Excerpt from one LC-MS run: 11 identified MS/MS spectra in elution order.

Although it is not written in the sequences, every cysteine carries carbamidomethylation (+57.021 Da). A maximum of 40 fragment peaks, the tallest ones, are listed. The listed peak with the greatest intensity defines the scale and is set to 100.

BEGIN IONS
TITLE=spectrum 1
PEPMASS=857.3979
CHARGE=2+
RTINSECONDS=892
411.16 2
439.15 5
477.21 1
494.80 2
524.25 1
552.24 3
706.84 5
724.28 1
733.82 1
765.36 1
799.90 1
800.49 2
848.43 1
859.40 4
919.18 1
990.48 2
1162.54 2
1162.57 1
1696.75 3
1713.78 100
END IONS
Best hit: DADHIGDAATASNKDGR (90%)
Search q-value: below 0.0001
Assigned peaks: b4 at 439.15, a5 at 524.25, b5 at 552.24, y14(2+) at 706.84, b7 at 724.28, y8 at 848.43, y10 at 990.48, y12 at 1162.54

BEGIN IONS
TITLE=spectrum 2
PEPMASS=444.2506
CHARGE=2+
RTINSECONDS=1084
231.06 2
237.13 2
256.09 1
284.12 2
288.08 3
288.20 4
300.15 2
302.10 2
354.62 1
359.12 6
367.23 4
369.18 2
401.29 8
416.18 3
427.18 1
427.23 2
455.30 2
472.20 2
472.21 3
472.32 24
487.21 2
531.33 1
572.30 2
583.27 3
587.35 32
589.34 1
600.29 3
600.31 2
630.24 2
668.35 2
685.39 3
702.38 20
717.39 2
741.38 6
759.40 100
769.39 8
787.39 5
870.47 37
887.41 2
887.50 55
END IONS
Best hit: KGDDALLR (99%)
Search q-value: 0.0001
Assigned peaks: DD internal at 231.06, GDD internal at 288.08, y2 at 288.20, DDA internal at 302.10, GDDA internal at 359.12, y3 at 401.29, b4 at 416.18, y4-17 at 455.30, y4 at 472.32, b5 at 487.21, a6 at 572.30, b6-17 at 583.27, y5 at 587.35, b6 at 600.29, y6 at 702.38, y7-18 at 741.38, y7 at 759.40, parent at 887.50

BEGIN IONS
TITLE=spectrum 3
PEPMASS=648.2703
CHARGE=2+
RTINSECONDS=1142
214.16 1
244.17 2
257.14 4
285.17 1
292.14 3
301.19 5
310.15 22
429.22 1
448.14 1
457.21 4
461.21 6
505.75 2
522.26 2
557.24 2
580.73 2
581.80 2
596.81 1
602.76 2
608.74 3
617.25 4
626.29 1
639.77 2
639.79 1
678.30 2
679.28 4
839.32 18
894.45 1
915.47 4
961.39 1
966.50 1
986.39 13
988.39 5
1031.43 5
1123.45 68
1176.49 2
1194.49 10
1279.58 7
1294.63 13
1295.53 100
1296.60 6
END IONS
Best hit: TAHFCSMCGPK (99%)
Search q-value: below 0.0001
Assigned peaks: y2 at 244.17, b3-18 at 292.14, y3 at 301.19, b3 at 310.15, b4 at 457.21, y4 at 461.21, b5 at 617.25, parent-17(2+) at 639.77, y7 at 839.32, y8 at 986.39, y9 at 1123.45, y10-18 at 1176.49, y10 at 1194.49, parent at 1295.53

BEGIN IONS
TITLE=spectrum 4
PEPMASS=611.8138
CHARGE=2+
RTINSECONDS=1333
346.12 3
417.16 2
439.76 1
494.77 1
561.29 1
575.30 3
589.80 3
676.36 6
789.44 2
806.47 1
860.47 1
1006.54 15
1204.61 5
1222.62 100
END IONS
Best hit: TDEALTFNRR (90%)
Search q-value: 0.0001
Assigned peaks: b3 at 346.12, b4 at 417.16, y8-18(2+) at 494.77, y9(2+) at 561.29, y4-17 at 575.30, y5-17 at 676.36, y6-17 at 789.44, y6 at 806.47, y7-17 at 860.47, y8 at 1006.54, parent at 1222.62

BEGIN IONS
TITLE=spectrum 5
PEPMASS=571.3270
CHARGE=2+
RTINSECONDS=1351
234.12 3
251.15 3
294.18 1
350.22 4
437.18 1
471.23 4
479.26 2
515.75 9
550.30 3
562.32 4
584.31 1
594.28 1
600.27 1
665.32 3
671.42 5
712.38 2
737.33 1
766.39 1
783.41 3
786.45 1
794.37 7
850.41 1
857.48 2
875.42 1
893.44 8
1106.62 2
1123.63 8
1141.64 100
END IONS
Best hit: QRADLQAALR (90%)
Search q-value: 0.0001
Assigned peaks: b4 at 471.23, parent-18(2+) at 562.32, b5 at 584.31, y6 at 671.42, b6 at 712.38, b7 at 783.41, y7 at 786.45, y8 at 857.48, parent at 1141.64

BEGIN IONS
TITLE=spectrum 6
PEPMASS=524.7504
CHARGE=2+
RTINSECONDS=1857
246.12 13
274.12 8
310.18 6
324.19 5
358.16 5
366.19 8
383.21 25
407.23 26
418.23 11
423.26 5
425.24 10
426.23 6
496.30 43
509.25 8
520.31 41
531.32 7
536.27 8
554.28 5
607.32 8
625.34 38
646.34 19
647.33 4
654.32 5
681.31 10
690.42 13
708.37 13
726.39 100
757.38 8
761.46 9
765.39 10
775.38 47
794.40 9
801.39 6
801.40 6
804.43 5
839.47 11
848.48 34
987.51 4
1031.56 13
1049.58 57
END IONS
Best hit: SWEDLAEAK (99%)
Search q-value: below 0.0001
Assigned peaks: a2 at 246.12, b2 at 274.12, y4 at 418.23, y5 at 531.32, y6 at 646.34, y7-18 at 757.38, y7 at 775.38

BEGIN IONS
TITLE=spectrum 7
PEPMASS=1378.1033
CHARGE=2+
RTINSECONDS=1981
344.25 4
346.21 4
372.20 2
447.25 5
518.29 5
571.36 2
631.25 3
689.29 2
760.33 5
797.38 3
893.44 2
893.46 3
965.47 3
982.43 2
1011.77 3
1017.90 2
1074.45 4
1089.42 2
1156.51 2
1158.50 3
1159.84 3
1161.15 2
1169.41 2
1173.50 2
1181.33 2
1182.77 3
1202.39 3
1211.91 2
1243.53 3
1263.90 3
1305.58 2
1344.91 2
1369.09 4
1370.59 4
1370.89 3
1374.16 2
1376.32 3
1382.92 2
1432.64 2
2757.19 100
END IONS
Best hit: SLAECQAANEVSDEQCATSWATAQK (90%)
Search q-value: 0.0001
Assigned peaks: y3 at 346.21, y4 at 447.25, y5 at 518.29, b6 at 689.29, b7 at 760.33, b10 at 1074.45, b11-17 at 1156.51, b11 at 1173.50, b12-17 at 1243.53, parent-18(2+) at 1369.09

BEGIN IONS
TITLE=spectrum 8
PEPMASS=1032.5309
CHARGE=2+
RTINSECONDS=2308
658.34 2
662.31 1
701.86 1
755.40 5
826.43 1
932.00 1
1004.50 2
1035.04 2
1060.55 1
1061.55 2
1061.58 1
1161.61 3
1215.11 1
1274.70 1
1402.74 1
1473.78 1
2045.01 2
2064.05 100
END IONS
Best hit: SDLFQAAGLTPHAPSPLADR (90%)
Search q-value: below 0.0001
Assigned peaks: b6 at 662.31, y14(2+) at 701.86, y7 at 755.40, y8 at 826.43, b10 at 1004.50, y10 at 1060.55, y10+i at 1061.55, y11 at 1161.61, y12 at 1274.70, y14 at 1402.74, y15 at 1473.78, parent at 2064.05

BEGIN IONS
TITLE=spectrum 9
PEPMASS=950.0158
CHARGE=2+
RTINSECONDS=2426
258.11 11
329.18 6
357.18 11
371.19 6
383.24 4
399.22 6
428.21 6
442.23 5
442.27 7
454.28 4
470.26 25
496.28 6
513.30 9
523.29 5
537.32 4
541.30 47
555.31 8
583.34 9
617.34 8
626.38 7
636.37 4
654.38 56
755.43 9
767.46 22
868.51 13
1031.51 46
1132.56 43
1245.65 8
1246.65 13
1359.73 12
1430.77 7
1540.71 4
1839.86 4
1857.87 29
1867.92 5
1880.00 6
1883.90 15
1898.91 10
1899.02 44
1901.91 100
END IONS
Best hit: ADAVLALITPTTDYAHVK (99%)
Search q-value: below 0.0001
Assigned peaks: b3 at 258.11, a4 at 329.18, b4 at 357.18, y3 at 383.24, DAVL internal at 399.22, a5 at 442.27, y4 at 454.28, b5 at 470.26, a6 at 513.30, b6-18 at 523.29, b6 at 541.30, y5 at 617.34, a7 at 626.38, b7-18 at 636.37, b7 at 654.38, b8 at 767.46, b9 at 868.51, y9 at 1031.51, y10 at 1132.56, y11 at 1245.65, parent at 1899.02

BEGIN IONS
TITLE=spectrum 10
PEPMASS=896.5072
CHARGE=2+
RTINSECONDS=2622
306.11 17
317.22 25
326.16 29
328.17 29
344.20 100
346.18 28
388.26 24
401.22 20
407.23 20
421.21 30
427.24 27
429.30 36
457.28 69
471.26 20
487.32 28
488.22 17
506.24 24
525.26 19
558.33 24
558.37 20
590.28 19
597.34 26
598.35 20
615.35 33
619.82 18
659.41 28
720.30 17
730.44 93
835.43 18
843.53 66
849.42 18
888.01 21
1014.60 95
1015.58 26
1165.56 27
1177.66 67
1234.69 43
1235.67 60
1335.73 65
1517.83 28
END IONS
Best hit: VIMLTGYGNIATAVAAVK (99%)
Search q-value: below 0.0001
Assigned peaks: y3 at 317.22, MLT-18 internal at 328.17, b3 at 344.20, MLT internal at 346.18, y4 at 388.26, b4 at 457.28, y5 at 487.32, b5 at 558.33, y6 at 558.37, b6-18 at 597.34, b6 at 615.35, y7 at 659.41, y8 at 730.44, b8 at 835.43, y9 at 843.53, parent-17(2+) at 888.01, y11 at 1014.60, y12 at 1177.66, y13 at 1234.69, y14 at 1335.73

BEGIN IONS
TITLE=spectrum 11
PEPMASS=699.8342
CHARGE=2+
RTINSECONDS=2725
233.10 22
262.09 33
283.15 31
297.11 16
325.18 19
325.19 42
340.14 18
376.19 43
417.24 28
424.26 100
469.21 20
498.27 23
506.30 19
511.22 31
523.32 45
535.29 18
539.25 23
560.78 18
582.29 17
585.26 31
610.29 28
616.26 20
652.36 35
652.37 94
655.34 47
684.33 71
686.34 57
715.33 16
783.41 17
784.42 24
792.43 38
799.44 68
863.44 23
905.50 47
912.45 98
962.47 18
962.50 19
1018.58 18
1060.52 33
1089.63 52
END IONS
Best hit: MEPNLVVEFYAS (90%)
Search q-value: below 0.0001
Assigned peaks: a2 at 233.10, PNL internal at 325.19, VEF internal at 376.19, PNLV internal at 424.26, y4-18 at 469.21, EFYA internal at 511.22, PNLVV internal at 523.32, VEFY internal at 539.25, b5 at 585.26, y5 at 616.26, PNLVVE internal at 652.37, b6 at 684.33, y6 at 715.33, b7 at 783.41, b8 at 912.45

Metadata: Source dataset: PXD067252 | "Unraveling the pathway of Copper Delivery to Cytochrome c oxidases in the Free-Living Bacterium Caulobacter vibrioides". Species sampled: Caulobacter vibrioides NA1000. Sample details: strain: NA1000; material: whole cells. Proteins were proteolysed with trypsin. MS/MS acquired on timsTOF Pro.